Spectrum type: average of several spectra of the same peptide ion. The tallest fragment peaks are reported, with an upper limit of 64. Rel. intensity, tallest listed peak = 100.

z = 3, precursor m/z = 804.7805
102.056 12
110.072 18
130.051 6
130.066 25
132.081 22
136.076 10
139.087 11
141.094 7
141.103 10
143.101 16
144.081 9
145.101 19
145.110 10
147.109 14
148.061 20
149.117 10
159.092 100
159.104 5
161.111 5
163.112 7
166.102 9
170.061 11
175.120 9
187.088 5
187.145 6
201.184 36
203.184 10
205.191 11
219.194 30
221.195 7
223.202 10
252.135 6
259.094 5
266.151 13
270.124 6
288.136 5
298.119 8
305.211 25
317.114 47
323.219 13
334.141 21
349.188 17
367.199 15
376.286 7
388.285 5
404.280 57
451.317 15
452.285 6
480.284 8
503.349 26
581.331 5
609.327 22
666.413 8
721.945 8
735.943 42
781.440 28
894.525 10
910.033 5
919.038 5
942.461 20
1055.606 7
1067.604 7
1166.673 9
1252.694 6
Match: [iTRAQ8plex]-VVYDISGK[iTRAQ8plex]PPATIEWE (confident)
Calculated mass: 2411.3198 Da
Intensity explained: 48%
Bond coverage: 9 of 15
Protein match: GMP synthase [glutamine-hydrolyzing] (guaA, P04079)
Interpreted peaks:
- 102.056: imm E
- 130.051: y1-H2O
- 136.076: imm Y
- 148.061: y1
- 159.092: imm W
- 266.151: int(PPA)
- 305.211: cleaved tag
- 334.141: y2
- 367.199: int(PPAT)
- 376.286: a1
- 404.280: b1
- 480.284: int(PPATI)
- 503.349: b2
- 609.327: int(PPATIE)
- 666.413: b3
- 735.943: b8(2+)
- 781.440: b4
- 894.525: b5
- 910.033: b12-H2O(2+)
- 919.038: b12(2+)
- 942.461: y8

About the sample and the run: Taxon: Escherichia coli. Dissociation method: HCD.